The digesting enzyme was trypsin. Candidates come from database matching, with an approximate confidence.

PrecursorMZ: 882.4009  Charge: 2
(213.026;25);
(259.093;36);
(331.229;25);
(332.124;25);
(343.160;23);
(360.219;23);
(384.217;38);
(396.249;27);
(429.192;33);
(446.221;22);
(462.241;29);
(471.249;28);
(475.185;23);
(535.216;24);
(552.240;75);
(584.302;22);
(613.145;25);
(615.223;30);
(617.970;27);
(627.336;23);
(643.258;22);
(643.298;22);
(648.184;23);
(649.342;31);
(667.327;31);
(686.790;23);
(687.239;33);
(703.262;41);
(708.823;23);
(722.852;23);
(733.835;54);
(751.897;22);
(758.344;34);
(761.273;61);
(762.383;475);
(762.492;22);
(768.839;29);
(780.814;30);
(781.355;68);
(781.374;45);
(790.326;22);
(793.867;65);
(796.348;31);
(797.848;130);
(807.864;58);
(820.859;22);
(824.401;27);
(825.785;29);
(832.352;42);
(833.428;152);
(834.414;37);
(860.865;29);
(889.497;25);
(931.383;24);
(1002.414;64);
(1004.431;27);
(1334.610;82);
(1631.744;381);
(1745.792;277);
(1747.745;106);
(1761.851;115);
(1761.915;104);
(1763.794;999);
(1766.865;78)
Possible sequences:
1. AVEEC(+57.02)NDLAPLHNPAN [40%]
2. something else [60%]
Observed mass: 1762.787 Da
Annotated peaks: NDL internal at 343.160 | b4 at 429.192 | PLHN internal at 462.241 | y5-17 at 535.216 | y5 at 552.240 | b6 at 703.262 | y7 at 762.383 | b15-17(2+) at 807.864 | y8 at 833.428 | b8 at 931.383 | b9 at 1002.414 | b15 at 1631.744 | p at 1763.794